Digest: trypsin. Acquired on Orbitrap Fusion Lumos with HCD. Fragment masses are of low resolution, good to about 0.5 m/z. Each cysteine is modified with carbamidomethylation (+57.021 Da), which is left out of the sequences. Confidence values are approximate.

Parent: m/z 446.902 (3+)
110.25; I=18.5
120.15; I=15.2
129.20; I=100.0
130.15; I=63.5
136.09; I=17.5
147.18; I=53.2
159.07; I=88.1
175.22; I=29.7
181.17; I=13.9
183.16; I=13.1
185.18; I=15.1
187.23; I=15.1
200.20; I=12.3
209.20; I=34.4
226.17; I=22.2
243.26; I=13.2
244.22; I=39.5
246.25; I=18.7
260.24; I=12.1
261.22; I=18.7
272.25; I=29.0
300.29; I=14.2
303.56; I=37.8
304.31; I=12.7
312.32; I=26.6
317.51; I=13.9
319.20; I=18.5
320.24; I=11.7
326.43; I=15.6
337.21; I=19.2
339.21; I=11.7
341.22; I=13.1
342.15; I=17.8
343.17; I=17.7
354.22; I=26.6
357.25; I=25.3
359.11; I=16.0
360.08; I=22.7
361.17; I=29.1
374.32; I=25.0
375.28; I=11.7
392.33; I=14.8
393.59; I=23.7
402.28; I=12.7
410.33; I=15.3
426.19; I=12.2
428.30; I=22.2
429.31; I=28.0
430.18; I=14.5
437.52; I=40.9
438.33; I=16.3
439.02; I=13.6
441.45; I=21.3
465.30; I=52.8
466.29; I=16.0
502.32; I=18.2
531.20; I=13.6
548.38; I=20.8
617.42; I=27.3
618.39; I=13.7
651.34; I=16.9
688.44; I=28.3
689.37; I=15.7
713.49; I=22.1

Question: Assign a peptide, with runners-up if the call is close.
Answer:
1. HAQQWADKLNK (99%)

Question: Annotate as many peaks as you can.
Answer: y1-H2O at 129.20 | Imm-W at 159.07 | y1 at 147.18 | b4 at 465.30 | y7^2+ at 437.52 | y2-NH3 at 244.22 | b2 at 209.20 | y6 at 688.44 | y5 at 617.42 | y3-NH3 at 357.25 | y3 at 374.32 | b3 at 337.21 | y2 at 261.22 | b3-H2O at 319.20 | b5 at 651.34 | b4 13C at 466.29 | y6 13C at 689.37 | b5^2+ at 326.43 | a2 at 181.17 | y5 13C at 618.39

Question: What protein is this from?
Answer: SCP domain-containing protein (A0A913Z044), residues 51 to 61.

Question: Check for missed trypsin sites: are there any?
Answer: 1 missed, following K8.

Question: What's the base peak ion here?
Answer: The ion at m/z 129.20 is y1-H2O, corresponding to the last residue (K), charge 1+ after loss of water.

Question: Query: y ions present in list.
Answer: y1, y2, y3, y5, y6 and y7.